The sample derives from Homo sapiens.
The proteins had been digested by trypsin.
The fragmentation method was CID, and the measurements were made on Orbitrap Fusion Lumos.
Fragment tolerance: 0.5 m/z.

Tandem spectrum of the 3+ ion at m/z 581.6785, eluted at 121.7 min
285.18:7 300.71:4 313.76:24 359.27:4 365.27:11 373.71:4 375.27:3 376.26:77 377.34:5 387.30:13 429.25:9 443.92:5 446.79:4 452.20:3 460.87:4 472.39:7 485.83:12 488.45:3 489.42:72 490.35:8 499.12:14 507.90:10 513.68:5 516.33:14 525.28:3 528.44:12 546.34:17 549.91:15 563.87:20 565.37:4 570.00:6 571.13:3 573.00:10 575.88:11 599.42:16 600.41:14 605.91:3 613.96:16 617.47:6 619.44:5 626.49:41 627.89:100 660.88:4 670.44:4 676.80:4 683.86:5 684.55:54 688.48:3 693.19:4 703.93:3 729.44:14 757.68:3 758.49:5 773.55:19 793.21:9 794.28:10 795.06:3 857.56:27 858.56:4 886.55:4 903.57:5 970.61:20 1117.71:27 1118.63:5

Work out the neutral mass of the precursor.
By the relation M = (m/z − 1.00728) × 3, M is 1742.014 Da.

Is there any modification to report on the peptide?
Yes, the peptide is modified: a TMT 6/10/11-plex tag on the N-terminus and a TMT 6/10/11-plex tag on K10.

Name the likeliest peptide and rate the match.
* [+229.1629]-EIQEQLFHIK[+229.1629], 99%

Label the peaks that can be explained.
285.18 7 ?
300.71 4 ?
313.76 24 y3(2+)
359.27 4 ?
365.27 11 b4(2+)
373.71 4 ?
375.27 3 ?
376.26 77 y1
377.34 5 y1 13C
387.30 13 y4(2+)
429.25 9 b5(2+)
443.92 5 y5(2+)
446.79 4 ?
452.20 3 ?
460.87 4 ?
472.39 7 ?
485.83 12 b6(2+)
488.45 3 ?
489.42 72 y2
490.35 8 y2 13C
499.12 14 ?
507.90 10 y6(2+)
513.68 5 ?
516.33 14 ?
525.28 3 ?
528.44 12 ?
546.34 17 ?
549.91 15 ?
563.87 20 ?
565.37 4 ?
570.00 6 ?
571.13 3 ?
573.00 10 ?
575.88 11 p-H2O(3+)
599.42 16 ?
600.41 14 ?
605.91 3 ?
613.96 16 ?
617.47 6 ?
619.44 5 ?
626.49 41 y3
627.89 100 b8(2+)
660.88 4 ?
670.44 4 ?
676.80 4 ?
683.86 5 ?
684.55 54 b9(2+)
688.48 3 ?
693.19 4 y9(2+)
703.93 3 ?
729.44 14 b4
757.68 3 ?
758.49 5 ?
773.55 19 y4
793.21 9 ?
794.28 10 ?
795.06 3 ?
857.56 27 b5
858.56 4 b5 13C
886.55 4 y5
903.57 5 ?
970.61 20 b6
1117.71 27 b7
1118.63 5 b7 13C